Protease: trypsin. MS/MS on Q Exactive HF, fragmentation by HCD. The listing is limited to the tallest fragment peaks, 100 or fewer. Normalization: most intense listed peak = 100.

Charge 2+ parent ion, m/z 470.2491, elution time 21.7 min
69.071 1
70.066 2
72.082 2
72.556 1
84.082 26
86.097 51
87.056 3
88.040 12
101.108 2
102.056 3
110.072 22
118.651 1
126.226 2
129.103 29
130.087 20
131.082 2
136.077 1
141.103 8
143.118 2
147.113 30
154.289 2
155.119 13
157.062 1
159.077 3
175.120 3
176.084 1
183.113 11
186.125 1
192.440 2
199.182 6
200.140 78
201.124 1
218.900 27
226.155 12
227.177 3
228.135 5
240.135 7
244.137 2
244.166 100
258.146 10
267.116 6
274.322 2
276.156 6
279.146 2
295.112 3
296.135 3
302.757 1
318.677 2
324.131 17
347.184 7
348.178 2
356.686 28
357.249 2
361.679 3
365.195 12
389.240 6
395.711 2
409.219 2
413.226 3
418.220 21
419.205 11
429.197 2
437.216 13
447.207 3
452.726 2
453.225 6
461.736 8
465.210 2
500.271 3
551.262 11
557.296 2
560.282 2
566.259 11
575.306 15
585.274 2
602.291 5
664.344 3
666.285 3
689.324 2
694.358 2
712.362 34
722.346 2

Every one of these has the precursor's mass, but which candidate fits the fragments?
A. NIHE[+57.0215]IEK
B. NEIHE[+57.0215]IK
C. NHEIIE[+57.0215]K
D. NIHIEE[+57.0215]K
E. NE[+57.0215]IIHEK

Answer: A

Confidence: 90%
Peak identities: y_1 = 147.11, y_2 = 276.16, y_3 = 389.24, y_4 = 575.31, y_5 = 712.36, y_5^2+ = 356.69, y_6^2+ = 413.23, b_2 = 228.14, b_3 = 365.20, b_4 = 551.26, b_5 = 664.34, y_1-18 = 129.10, y_1-17 = 130.09, y_2-18 = 258.15, y_4-18 = 557.30, y_5-18 = 694.36, b_3-18 = 347.18, a_1 = 87.06, a_2 = 200.14, prec-17^2+ = 461.74, internal HE[+57.0215]-28 = 296.14, internal HE[+57.0215] = 324.13, internal IHE[+57.0215]-18 = 419.21, internal E[+57.0215]IE = 429.20, internal IHE[+57.0215] = 437.22, internal HE[+57.0215]IE = 566.26, Imm-K-17 = 84.08, Imm-L/I = 86.10, Imm-K = 101.11, Imm-E = 102.06, Imm-H = 110.07